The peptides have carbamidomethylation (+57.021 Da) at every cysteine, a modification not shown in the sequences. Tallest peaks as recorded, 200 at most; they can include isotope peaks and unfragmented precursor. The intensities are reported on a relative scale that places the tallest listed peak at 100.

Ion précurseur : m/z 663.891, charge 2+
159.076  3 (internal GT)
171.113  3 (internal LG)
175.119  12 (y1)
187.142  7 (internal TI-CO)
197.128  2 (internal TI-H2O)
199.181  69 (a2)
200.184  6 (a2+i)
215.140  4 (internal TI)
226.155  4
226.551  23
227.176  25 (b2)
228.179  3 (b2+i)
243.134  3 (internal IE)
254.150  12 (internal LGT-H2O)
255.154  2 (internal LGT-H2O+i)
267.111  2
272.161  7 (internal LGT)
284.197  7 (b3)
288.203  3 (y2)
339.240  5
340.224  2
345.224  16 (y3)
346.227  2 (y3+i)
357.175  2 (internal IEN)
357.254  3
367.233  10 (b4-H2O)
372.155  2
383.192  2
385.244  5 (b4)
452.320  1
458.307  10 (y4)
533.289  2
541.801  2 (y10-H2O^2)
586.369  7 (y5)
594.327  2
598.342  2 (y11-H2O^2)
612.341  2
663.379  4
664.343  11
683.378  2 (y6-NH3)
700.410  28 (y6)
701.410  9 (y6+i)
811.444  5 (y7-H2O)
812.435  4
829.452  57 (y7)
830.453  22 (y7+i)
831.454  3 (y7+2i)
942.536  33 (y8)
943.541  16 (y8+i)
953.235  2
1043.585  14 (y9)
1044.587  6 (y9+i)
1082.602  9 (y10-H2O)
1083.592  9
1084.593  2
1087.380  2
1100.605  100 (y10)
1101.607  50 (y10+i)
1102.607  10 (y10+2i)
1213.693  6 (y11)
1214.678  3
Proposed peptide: LLGTIENQLGLR
Confidence: 0.99
Modified residues: none | Elemental formula: C58H103N17O18 | Theoretical neutral mass: 1325.7667 Da | Share of listed intensity explained: 87% | Source protein: Formate dehydrogenase (FOMPIDRAFT_1168917, S8F027) | Measured neutral mass: 1325.767 Da | Order taken from the database: none

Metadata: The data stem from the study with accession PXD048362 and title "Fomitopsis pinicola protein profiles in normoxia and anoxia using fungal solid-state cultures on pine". Taxonomy: Fomitopsis pinicola. Cleavage enzyme: trypsin. Source instrument: Orbitrap Exploris 480.